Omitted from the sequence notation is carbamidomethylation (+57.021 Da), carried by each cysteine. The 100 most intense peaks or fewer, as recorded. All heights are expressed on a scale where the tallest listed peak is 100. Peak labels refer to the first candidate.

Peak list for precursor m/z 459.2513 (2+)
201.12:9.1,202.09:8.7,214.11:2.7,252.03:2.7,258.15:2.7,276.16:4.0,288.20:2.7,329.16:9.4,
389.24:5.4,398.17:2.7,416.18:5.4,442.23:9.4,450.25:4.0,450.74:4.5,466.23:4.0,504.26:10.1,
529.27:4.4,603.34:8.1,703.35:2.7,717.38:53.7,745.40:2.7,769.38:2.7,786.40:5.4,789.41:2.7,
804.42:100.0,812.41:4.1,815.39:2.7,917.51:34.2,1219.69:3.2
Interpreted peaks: 201.12 b2 | 258.15 y2-H2O | 276.16 y2 | 389.24 y3 | 416.18 internal SNVD | 442.23 internal NVDI | 450.25 p-H2O^2 | 450.74 p-NH3^2 | 529.27 b5 | 603.34 y5 | 717.38 y6 | 786.40 y7-H2O | 804.42 y7
Peptide matches: {"ISNVDIEK": 0.99}
Elemental formula: C39H68N10O15
Monoisotopic mass: 916.4866 Da
Precursor mass error: +1.6 ppm
Bond coverage: 5 of 7
Observed mass: 916.488 Da
Order taken from the database: V4-D5, E7-K8

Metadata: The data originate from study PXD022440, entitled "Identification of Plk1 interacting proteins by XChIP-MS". Source species: Xenopus laevis. Experimental condition: material: chromatin immunoprecipitate from sperm nuclei replicated in egg extract; extract: formaldehyde cross-linked chromatin immunoprecipitation, in-gel tryptic digest. Digested with trypsin. Instrument of acquisition: TripleTOF 4600.